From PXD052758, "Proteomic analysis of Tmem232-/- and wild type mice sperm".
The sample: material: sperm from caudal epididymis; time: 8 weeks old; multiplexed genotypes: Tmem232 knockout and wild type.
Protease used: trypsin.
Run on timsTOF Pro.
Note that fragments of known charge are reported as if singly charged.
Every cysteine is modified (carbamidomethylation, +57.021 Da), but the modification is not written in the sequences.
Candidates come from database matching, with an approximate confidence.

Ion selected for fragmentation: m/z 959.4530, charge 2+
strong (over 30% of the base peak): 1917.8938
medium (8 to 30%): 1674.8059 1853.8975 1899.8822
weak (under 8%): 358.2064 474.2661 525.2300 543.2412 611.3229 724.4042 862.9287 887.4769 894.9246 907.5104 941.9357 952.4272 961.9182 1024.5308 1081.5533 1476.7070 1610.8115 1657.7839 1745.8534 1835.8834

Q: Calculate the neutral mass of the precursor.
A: 1916.891 Da, where the mass equals 2 times (m/z − 1.00728).

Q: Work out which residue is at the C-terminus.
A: Arginine, i.e. R.

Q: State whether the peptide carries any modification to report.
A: Yep: oxidation on M7.

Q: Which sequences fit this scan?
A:
#1 ENPTTFM[Oxidation]GHYLHEVAR	secure

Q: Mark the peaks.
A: 474.27 is y4, 611.32 is y5, 724.40 is y6, 887.48 is y7, 1024.53 is y8, 1081.55 is y9, 1476.71 is y12, 1674.81 is y14, 894.92 is y15++, 543.24 is b5, 1610.81 is y14-CH4SO, 1657.78 is y14-NH3, 862.93 is y15-CH4SO++, 525.23 is b5-H2O, 1917.89 is precursor

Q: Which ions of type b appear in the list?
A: b5.